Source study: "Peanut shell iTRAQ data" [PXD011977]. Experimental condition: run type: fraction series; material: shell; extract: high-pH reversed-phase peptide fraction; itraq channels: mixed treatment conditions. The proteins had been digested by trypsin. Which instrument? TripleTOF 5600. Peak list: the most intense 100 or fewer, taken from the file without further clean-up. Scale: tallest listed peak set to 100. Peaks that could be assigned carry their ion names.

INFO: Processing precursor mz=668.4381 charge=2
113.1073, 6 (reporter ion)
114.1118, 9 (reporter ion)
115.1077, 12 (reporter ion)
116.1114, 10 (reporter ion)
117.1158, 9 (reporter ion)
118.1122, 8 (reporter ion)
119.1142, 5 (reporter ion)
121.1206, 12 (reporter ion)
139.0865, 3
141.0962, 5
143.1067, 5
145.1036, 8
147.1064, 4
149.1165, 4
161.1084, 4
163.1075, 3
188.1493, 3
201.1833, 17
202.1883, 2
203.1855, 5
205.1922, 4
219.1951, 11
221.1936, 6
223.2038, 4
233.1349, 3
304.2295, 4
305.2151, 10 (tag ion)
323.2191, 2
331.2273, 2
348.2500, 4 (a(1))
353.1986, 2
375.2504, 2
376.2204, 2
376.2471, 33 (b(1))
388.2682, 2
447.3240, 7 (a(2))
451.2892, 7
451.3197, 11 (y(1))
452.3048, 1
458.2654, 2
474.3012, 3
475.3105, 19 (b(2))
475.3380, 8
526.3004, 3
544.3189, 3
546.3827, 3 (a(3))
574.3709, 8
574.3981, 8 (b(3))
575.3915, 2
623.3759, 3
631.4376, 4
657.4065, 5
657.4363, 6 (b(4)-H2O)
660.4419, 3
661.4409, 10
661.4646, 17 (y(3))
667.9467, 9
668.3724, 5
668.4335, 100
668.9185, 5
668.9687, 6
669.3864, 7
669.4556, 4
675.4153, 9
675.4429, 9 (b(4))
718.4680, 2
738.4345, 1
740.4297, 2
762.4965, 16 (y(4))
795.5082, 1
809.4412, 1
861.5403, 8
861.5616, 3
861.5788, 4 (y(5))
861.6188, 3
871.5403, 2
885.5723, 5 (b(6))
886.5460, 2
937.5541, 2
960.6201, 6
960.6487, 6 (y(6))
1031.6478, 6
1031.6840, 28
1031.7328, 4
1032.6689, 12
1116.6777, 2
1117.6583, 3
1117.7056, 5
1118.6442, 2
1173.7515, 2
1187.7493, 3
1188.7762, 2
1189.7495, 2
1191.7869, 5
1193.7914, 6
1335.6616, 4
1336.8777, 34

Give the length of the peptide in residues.
Its length is 7 residues.

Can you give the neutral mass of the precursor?
The m/z less the proton mass (1.00728), all multiplied by 2, is 1334.862 Da.

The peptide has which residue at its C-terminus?
That is lysine (K).

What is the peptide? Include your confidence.
(+304.21)-AVVTPLK(+304.21)
Match probability: 0.90

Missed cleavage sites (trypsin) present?
None.

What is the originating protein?
aldehyde dehydrogenase (NAD(+)) (Ahy_B03g062736, A0A444ZVP7), residues 553 to 559.